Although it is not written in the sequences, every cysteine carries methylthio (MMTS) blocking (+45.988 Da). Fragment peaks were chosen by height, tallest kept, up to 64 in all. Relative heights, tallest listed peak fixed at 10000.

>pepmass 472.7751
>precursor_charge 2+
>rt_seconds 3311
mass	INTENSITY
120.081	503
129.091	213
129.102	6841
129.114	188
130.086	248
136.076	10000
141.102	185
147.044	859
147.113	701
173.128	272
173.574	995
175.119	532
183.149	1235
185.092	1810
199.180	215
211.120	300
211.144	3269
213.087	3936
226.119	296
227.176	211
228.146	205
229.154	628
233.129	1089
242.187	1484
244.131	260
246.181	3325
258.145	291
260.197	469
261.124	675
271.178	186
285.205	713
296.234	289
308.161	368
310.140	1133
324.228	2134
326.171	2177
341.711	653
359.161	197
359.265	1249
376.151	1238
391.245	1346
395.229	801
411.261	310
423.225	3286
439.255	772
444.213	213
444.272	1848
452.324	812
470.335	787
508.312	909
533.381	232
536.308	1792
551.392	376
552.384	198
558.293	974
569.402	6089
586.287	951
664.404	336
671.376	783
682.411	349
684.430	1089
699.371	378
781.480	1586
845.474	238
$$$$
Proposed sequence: YPDPLIKV [good]
Modifications: none | Precursor error: -2.3 ppm | Explained intensity: 57% | Cleavages seen: 5 of 7 | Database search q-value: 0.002 | Peptide ends: one end was not made by the enzyme | Order not fixed by the main ion series: P4-L5, K7-V8
Matched peaks: 136.076 Y immonium | 229.154 y2-NH3 | 233.129 a2 | 246.181 y2 | 261.124 b2 | 285.205 y5++ | 310.140 internal PDP | 324.228 internal PLI | 326.171 internal DPL | 359.265 y3 | 376.151 b3 | 391.245 y7++ | 423.225 internal PDPL | 439.255 internal DPLI | 452.324 internal PLIK | 536.308 internal PDPLI | 558.293 a5 | 569.402 y5 | 586.287 b5 | 664.404 internal PDPLIK | 671.376 a6 | 684.430 y6 | 699.371 b6 | 781.480 y7

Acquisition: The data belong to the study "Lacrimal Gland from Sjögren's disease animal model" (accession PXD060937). This sample is of Mus musculus origin. Lacrimal glands lysed in 8 M urea buffer, sonicated; 200 µg protein digested with trypsin/Lys-C on S-Trap; nanoLC (C18, 120 min gradient) on Orbitrap Fusion, DDA top-20 HCD, label-free quantitation. Experimental condition: material: lacrimal gland; strain: BALB/c; health: healthy control; time: 38 weeks of age; extract: urea lysate, S-Trap tryptic digest. Enzyme: trypsin. Acquisition: HCD on Orbitrap Fusion ETD.